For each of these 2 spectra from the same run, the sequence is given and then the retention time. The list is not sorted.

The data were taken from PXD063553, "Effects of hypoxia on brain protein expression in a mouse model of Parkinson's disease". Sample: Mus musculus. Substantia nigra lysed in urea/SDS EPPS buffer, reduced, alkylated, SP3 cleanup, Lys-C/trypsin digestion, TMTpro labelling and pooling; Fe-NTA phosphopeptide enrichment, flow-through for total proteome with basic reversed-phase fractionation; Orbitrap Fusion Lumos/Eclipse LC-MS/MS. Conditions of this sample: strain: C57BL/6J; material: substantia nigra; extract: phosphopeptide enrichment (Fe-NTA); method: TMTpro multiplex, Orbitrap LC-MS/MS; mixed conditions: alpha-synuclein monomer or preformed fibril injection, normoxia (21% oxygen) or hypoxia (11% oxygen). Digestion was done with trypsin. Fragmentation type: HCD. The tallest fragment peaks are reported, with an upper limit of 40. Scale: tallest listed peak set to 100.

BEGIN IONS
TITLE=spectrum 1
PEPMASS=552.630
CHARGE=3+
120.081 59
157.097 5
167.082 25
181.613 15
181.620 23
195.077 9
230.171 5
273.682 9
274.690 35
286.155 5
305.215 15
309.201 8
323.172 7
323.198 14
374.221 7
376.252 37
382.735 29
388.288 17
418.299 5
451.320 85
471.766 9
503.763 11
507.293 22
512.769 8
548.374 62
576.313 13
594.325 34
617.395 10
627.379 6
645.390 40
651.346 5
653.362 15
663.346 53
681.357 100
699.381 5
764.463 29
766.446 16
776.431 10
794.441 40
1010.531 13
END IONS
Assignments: b4 681.357, y1 451.320, y2 548.374, Imm-F 120.081, b4-H2O 663.346, b5 794.441, b1 376.252, y2++ 274.690, b3 594.325, y4-H3PO4 764.463, y4-H3PO4++ 382.735, b2 507.293, a5 766.446, tag ion 305.215, a4 653.362, b3-H2O 576.313, b7-H3PO4 1010.531, y3-H3PO4 617.395, b5-H2O 776.431, y3-H3PO4++ 309.201
Interpretation: (+304.21)-AMSSLFS(+79.97)PK(+304.21)
How sure: 99%
Not ruled out: none close
Recorded at 71.3 min

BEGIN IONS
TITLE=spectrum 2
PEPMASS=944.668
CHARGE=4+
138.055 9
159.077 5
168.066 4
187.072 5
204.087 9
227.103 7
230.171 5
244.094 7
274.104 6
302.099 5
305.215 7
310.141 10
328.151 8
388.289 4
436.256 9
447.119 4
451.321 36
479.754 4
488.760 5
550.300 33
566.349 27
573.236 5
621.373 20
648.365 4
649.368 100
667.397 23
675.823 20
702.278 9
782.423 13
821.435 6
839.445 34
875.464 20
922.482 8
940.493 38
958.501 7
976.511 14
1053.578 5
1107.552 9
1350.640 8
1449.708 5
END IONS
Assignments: b3 649.368, y6 940.493, y1 451.321, y5 839.445, b2 550.300, y2 566.349, y3 667.397, b5 875.464, a3 621.373, b6 976.511, y4 782.423, internal PET-H2O 310.141, internal PETMNE 702.278, b1 436.256, b7 1107.552, b9 1350.640, internal PET 328.151, y6-H2O 922.482, internal NE 244.094, tag ion 305.215, internal PE 227.103, b6-H2O 958.501, internal TGD 274.104, y5-H2O 821.435, internal PETMN 573.236, internal DEG 302.099, internal EG 187.072, b10 1449.708, internal TG 159.077, y7 1053.578
Interpretation: (+304.21)-MNVPETMNEVLDM(+15.99)S(+79.97)DDEGEDAITGDTDK(+304.21)
How sure: 99%
Not ruled out: none close
Recorded at 80.3 min